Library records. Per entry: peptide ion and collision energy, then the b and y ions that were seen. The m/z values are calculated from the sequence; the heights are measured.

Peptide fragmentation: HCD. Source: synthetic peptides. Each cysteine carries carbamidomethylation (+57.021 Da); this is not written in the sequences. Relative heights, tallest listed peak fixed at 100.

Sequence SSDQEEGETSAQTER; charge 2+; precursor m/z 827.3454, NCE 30
{175.071, 9} [b2]
{175.119, 16} [y1]
{290.098, 13} [b3]
{304.162, 9} [y2]
{405.209, 26} [y3]
{418.157, 18} [b4]
{533.268, 20} [y4]
{547.199, 22} [b5]
{604.305, 22} [y5]
{676.242, 7} [b6]
{691.337, 36} [y6]
{792.385, 60} [y7]
{921.427, 20} [y8]
{963.354, 4} [b9]
{978.449, 100} [y9]
{1107.491, 69} [y10]
{1236.534, 33} [y11]

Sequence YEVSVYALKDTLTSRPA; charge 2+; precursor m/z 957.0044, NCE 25
{187.108, 12} [y2]
{293.113, 47} [b2]
{343.209, 9} [y3]
{392.182, 22} [b3]
{430.241, 12} [y4]
{479.214, 20} [b4]
{531.289, 20} [y5]
{578.282, 14} [b5]
{586.835, 3} [y11^2+]
{644.373, 9} [y6]
{668.367, 32} [y12^2+]
{717.901, 18} [y13^2+]
{741.345, 9} [b6]
{745.420, 33} [y7]
{761.417, 50} [y14^2+]
{810.951, 71} [y15^2+]
{812.383, 10} [b7]
{860.447, 61} [y8]
{863.954, 100} [b15^2+]
{875.473, 10} [y16^2+]
{912.481, 4} [b16^2+]
{925.467, 11} [b8]
{988.542, 63} [y9]
{1053.562, 5} [b9]
{1101.626, 37} [y10]
{1168.589, 17} [b10]
{1172.663, 44} [y11]
{1269.636, 2} [b11]
{1335.727, 50} [y12]
{1382.720, 5} [b12]
{1483.768, 2} [b13]
{1521.827, 12} [y14]
{1620.896, 4} [y15]

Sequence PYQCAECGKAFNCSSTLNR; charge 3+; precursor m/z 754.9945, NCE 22
{175.119, 5} [y1]
{261.123, 19} [b2]
{389.182, 19} [b3]
{549.213, 5} [b4]
{583.242, 8} [b10^2+]
{590.326, 6} [y5]
{656.776, 11} [b11^2+]
{677.358, 11} [y6]
{713.798, 7} [b12^2+]
{757.846, 7} [y13^2+]
{822.367, 11} [y14^2+]
{857.885, 35} [y15^2+]
{937.901, 72} [y16^2+]
{951.431, 10} [y8]
{1001.930, 100} [y17^2+]
{1083.462, 23} [y18^2+]
{1098.500, 8} [y9]

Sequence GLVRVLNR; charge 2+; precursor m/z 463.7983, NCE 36
{171.113, 53} [b2]
{175.119, 99} [y1]
{213.645, 2} [b4^2+]
{270.181, 15} [b3]
{289.162, 18} [y2]
{329.211, 8} [y5^2+]
{378.746, 20} [y6^2+]
{402.246, 45} [y3]
{426.282, 44} [b4]
{501.314, 100} [y4]
{525.351, 27} [b5]
{638.435, 36} [b6]
{752.478, 51} [b7]

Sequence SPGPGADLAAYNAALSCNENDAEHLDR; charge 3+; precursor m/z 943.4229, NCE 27
{175.119, 34} [y1]
{185.092, 25} [b2]
{242.114, 13} [b3]
{290.146, 33} [y2]
{339.166, 3} [b4]
{370.688, 7} [y6^2+]
{396.188, 5} [b5]
{403.230, 31} [y3]
{428.201, 6} [y7^2+]
{467.225, 18} [b6]
{485.223, 11} [y8^2+]
{540.289, 68} [y4]
{549.744, 8} [y9^2+]
{582.252, 19} [b7]
{606.766, 17} [y10^2+]
{669.331, 26} [y5]
{686.781, 33} [y11^2+]
{695.336, 21} [b8]
{730.297, 69} [y12^2+]
{740.369, 31} [y6]
{766.373, 32} [b9]
{786.839, 51} [y13^2+]
{822.358, 27} [y14^2+]
{837.410, 70} [b10]
{855.396, 17} [y7]
{857.876, 17} [y15^2+]
{969.438, 41} [y8]
{996.429, 28} [y17^2+]
{1000.473, 37} [b11]
{1031.948, 39} [y18^2+]
{1067.466, 53} [y19^2+]
{1098.481, 27} [y9]
{1114.516, 17} [b12]
{1124.008, 27} [y20^2+]
{1181.522, 32} [y21^2+]
{1185.553, 15} [b13]
{1212.524, 42} [y10]
{1213.519, 27} [b24^2+]
{1217.040, 8} [y22^2+]
{1245.551, 16} [y23^2+]
{1256.591, 32} [b14]
{1270.061, 5} [b25^2+]
{1294.078, 18} [y24^2+]
{1322.588, 45} [y25^2+]
{1327.575, 6} [b26^2+]
{1369.675, 19} [b15]
{1372.555, 42} [y11]
{1456.707, 4} [b16]
{1459.587, 100} [y12]
{1572.671, 30} [y13]
{1643.708, 13} [y14]
{1828.788, 3} [y16]

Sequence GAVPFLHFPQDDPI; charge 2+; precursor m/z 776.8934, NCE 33
{129.066, 2} [b2]
{132.102, 1} [y1]
{228.134, 7} [b3]
{229.155, 100} [y2]
{325.187, 1} [b4]
{344.182, 6} [y3]
{472.255, 1} [b5]
{585.340, 2} [b6]
{684.320, 15} [y6]
{722.398, 7} [b7]
{831.388, 6} [y7]
{869.467, 17} [b8]
{968.447, 4} [y8]
{1081.531, 2} [y9]
{1094.578, 2} [b10]
{1209.605, 2} [b11]
{1228.600, 1} [y10]
{1324.632, 13} [b12]
{1325.652, 20} [y11]

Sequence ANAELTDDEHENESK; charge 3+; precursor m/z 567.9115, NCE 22
{147.113, 3} [y1]
{186.087, 39} [b2]
{234.145, 5} [y2]
{257.124, 17} [b3]
{386.167, 8} [b4]
{436.691, 4} [y7^2+]
{551.718, 9} [y9^2+]
{602.242, 43} [y10^2+]
{658.784, 89} [y11^2+]
{723.305, 38} [y12^2+]
{758.824, 100} [y13^2+]

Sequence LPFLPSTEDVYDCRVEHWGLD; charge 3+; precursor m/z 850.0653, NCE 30
{134.045, 10} [y1]
{211.144, 46} [b2]
{247.129, 9} [y2]
{358.213, 100} [b3]
{471.297, 21} [b4]
{490.230, 12} [y4]
{586.269, 10} [y9^2+]
{990.923, 11} [y16^2+]
{1029.983, 9} [b17^2+]
{1039.450, 98} [y17^2+]
{1095.992, 17} [y18^2+]
{1171.531, 8} [y9]

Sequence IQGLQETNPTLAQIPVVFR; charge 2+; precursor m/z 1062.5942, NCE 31
{175.119, 7} [y1]
{242.150, 20} [b2]
{299.171, 41} [b3]
{322.187, 13} [y2]
{412.255, 9} [b4]
{421.256, 10} [y3]
{520.324, 3} [y4]
{540.314, 6} [b5]
{617.377, 100} [y5]
{620.874, 2} [y11^2+]
{669.357, 6} [b6]
{730.461, 17} [y6]
{770.404, 4} [b7]
{858.520, 18} [y7]
{884.447, 10} [b8]
{929.557, 34} [y8]
{981.500, 1} [b9]
{1042.641, 12} [y9]
{1082.548, 1} [b10]
{1143.688, 6} [y10]
{1195.632, 2} [b11]
{1240.741, 91} [y11]
{1266.669, 2} [b12]
{1354.784, 27} [y12]
{1394.727, 2} [b13]
{1455.832, 22} [y13]
{1507.812, 2} [b14]
{1584.874, 14} [y14]
{1712.933, 7} [y15]
{1883.039, 3} [y17]

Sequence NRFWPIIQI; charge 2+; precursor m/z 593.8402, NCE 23
{132.102, 5} [y1]
{260.160, 41} [y2]
{271.151, 2} [b2]
{351.180, 20} [b5^2+]
{373.245, 16} [y3]
{407.722, 14} [b6^2+]
{418.220, 3} [b3]
{464.264, 32} [b7^2+]
{528.293, 27} [b8^2+]
{583.381, 25} [y5]
{604.299, 41} [b4]
{814.436, 85} [b6]
{927.520, 100} [b7]
{1055.578, 15} [b8]

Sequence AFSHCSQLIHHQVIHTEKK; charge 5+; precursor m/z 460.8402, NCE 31
{147.113, 75} [y1]
{219.113, 35} [b2]
{275.208, 61} [y2]
{321.682, 37} [y5^2+]
{373.880, 17} [y9^3+]
{419.567, 46} [y10^3+]
{457.261, 18} [y11^3+]
{505.298, 63} [y4]
{560.317, 87} [y9^2+]
{566.653, 24} [y14^3+]
{619.997, 78} [y15^3+]
{628.847, 100} [y10^2+]
{642.357, 74} [y5]
{665.683, 42} [y16^3+]
{685.389, 26} [y11^2+]
{741.931, 26} [y12^2+]
{755.441, 30} [y6]
{805.960, 12} [y13^2+]
{849.476, 22} [y14^2+]
{854.509, 11} [y7]
{982.568, 13} [y8]

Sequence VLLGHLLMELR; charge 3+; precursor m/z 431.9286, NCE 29
{175.119, 13} [y1]
{213.160, 29} [b2]
{288.203, 44} [y2]
{417.246, 12} [y3]
{456.260, 85} [y7^2+]
{484.771, 59} [y8^2+]
{520.324, 2} [b5]
{541.313, 92} [y9^2+]
{548.286, 44} [y4]
{597.855, 59} [y10^2+]
{661.370, 100} [y5]
{774.454, 86} [y6]
{911.513, 6} [y7]
{968.535, 20} [y8]
{1081.619, 2} [y9]

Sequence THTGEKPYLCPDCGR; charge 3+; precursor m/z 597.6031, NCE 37
{175.119, 10} [y1]
{232.140, 3} [y2]
{239.114, 99} [b2]
{302.629, 11} [y5^2+]
{340.162, 17} [b3]
{376.190, 2} [b7^2+]
{392.171, 81} [y3]
{507.198, 17} [y4]
{526.226, 8} [b5]
{569.244, 3} [y9^2+]
{594.279, 3} [b10^2+]
{604.251, 100} [y5]
{633.292, 7} [y10^2+]
{654.321, 4} [b6]
{764.281, 55} [y6]
{776.848, 3} [y13^2+]
{877.365, 37} [y7]
{1040.429, 21} [y8]
{1137.482, 75} [y9]

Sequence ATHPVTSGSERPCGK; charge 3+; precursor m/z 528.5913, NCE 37
{147.113, 3} [y1]
{204.134, 4} [y2]
{310.151, 29} [b3]
{364.165, 2} [y3]
{461.218, 11} [y4]
{489.227, 12} [y9^2+]
{539.751, 34} [y10^2+]
{589.285, 10} [y11^2+]
{617.319, 8} [y5]
{637.812, 58} [y12^2+]
{746.361, 9} [y6]
{833.393, 10} [y7]
{890.415, 23} [y8]
{977.447, 41} [y9]
{1078.495, 100} [y10]
{1177.563, 18} [y11]